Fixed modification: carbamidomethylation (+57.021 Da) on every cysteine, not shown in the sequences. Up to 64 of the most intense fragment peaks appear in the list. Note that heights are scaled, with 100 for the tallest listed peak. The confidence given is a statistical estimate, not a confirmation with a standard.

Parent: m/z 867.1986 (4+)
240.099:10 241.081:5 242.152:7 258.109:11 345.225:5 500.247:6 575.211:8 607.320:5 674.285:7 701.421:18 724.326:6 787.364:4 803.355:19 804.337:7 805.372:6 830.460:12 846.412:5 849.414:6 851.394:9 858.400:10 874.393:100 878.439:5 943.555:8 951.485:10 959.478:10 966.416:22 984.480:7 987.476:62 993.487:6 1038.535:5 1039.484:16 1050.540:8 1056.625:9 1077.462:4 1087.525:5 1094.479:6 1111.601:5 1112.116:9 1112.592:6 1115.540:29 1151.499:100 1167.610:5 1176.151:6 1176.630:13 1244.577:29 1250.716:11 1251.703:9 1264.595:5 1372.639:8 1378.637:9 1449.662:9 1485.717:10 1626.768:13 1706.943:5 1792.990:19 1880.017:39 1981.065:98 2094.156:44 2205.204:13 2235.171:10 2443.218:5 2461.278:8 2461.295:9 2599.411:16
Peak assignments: [(701.421, "y7"), (830.460, "y8"), (943.555, "y9"), (1056.625, "y10"), (1250.716, "y12"), (1792.990, "y17"), (1880.017, "y18"), (1981.065, "y19"), (2094.156, "y20"), (1111.601, "y21^2+"), (500.247, "b4"), (803.355, "b7"), (874.393, "b8"), (987.476, "b9"), (1115.540, "b10"), (1244.577, "b11"), (1372.639, "b12"), (1485.717, "b13"), (2205.204, "y21-NH3"), (1167.610, "y22-NH3^2+"), (2461.295, "y23-H2O"), (959.478, "a9"), (240.099, "int. QE-H2O"), (242.152, "int. LQ"), (258.109, "int. QE")]
Shortlist:
1. RDEVSSEALQEQLTSSVQEVGHLIEPITTAAK: strong, 90%
PTMs: none | Chemical formula: C147H245N41O55 | Calculated mass: 3464.7635 Da | Precursor mass error: +0.5 ppm | Matched intensity: 60% | Bonds covered: 15 of 31 | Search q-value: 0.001 | Organism: Danio rerio | Residues the ladder does not order: R1-V4, S5-E7, S16-V20, G21-H22, P26-K32

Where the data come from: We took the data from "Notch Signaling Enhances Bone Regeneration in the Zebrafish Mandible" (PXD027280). Sampled organism(s): Danio rerio. Conditions of this sample: material: regenerating mandible tissue. Digestion protease: trypsin. Instrument | Q Exactive HF. Fragment m/z values are singly charged equivalents where a charge could be assigned, and as recorded otherwise.